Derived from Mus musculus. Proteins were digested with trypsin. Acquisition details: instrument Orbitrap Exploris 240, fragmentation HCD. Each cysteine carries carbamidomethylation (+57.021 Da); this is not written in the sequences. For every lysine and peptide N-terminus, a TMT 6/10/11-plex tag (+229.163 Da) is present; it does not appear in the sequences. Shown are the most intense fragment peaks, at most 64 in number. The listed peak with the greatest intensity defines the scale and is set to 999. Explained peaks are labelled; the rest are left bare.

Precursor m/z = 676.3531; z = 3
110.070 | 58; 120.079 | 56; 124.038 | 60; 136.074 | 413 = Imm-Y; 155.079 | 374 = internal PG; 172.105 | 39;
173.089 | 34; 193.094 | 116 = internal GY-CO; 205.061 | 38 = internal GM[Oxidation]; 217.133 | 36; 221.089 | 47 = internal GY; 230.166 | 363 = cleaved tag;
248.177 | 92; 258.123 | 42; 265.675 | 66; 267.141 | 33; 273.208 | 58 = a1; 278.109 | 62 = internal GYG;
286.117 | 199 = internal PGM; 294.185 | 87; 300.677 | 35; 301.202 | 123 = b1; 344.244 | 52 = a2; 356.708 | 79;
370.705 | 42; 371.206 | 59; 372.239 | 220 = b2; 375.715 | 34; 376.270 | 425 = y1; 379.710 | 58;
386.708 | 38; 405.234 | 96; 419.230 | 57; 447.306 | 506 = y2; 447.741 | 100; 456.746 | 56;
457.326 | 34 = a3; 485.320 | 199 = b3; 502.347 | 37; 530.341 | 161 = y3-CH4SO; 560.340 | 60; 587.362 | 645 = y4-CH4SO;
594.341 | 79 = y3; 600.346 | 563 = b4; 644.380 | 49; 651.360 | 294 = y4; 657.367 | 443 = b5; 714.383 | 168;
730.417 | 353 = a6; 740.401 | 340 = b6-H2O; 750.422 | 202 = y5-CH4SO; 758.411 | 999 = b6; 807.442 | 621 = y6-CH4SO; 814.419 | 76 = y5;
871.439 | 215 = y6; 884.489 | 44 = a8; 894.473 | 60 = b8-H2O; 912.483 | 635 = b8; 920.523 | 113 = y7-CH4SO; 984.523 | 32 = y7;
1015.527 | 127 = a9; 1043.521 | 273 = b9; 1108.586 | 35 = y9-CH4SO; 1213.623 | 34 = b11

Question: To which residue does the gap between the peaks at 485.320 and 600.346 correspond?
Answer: With a residue mass of 115.027, aspartate (D) matches the gap of 115.026.

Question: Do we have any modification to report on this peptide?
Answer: Yes. Reportable: oxidation on M14.

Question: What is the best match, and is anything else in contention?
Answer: AALDGTPGMIGYGM[Oxidation]AK
Certainty: 0.99
Next best: none

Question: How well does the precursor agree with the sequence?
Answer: Calculated m/z: 676.3617; error: -12.7 ppm.

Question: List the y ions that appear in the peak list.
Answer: y1, y2, y3, y4, y5, y6 and y7.